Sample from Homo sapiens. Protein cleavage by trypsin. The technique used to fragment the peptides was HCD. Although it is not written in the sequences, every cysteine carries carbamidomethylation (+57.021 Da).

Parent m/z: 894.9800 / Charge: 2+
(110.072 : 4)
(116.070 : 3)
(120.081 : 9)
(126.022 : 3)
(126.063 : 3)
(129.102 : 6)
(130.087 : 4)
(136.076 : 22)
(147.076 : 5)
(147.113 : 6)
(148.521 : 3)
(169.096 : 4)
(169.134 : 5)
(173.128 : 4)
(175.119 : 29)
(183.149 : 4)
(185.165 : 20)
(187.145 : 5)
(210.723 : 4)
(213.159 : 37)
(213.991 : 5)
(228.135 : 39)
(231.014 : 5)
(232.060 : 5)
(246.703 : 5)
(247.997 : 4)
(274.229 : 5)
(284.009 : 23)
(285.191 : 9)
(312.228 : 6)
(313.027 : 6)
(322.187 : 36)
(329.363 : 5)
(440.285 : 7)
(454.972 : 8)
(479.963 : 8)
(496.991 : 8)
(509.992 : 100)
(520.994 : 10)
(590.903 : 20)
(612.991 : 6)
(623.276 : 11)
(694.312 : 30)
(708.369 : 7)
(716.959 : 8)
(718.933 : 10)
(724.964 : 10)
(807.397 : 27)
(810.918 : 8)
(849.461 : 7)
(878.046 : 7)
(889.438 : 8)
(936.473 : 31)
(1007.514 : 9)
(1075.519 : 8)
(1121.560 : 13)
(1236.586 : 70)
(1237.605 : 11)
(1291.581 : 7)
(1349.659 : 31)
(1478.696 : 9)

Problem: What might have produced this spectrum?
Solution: LVVQIDN[Deamidated]AKLAADDFR
Confidence: high

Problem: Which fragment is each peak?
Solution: 120.081 is imm(F); 175.119 is y1; 185.165 is a2; 213.159 is b2; 312.228 is b3; 322.187 is y2; 440.285 is b4; 623.276 is y5; 694.312 is y6; 807.397 is y7; 1121.560 is y10; 1236.586 is y11; 1349.659 is y12

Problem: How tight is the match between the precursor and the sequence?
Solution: By calculation the m/z is 894.9782, which means an error of +2.1 ppm.

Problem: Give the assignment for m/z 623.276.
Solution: At m/z 623.276: y5, corresponding to the last 5 residues (ADDFR), charge 1+.

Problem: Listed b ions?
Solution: b2, b3 and b4.